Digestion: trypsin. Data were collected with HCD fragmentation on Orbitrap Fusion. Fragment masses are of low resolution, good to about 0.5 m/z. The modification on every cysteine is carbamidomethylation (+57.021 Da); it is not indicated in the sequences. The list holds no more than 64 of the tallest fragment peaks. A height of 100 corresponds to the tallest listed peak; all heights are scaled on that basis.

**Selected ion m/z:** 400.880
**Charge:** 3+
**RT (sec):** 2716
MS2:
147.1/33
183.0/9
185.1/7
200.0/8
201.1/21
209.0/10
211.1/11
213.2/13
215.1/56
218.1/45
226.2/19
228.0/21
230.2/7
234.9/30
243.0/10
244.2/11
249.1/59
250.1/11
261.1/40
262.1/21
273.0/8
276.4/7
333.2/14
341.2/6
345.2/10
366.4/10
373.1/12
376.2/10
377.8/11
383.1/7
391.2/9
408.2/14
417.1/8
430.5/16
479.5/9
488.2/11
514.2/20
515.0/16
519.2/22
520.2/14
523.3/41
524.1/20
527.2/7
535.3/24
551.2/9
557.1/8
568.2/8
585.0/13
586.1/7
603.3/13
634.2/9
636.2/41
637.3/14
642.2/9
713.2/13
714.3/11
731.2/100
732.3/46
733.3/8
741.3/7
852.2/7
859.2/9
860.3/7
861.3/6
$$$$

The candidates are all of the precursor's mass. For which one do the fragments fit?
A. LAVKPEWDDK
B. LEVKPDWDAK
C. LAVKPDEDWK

Answer: B

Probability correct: 0.99
Assigned peaks:
- 147.1: y1
- 218.1: y2
- 519.2: y4
- 634.2: y5
- 731.2: y6
- 366.4: y6^2+
- 243.0: b2
- 200.0: y2-H2O
- 201.1: y2-NH3
- 215.1: a2
- 732.3: y6 13C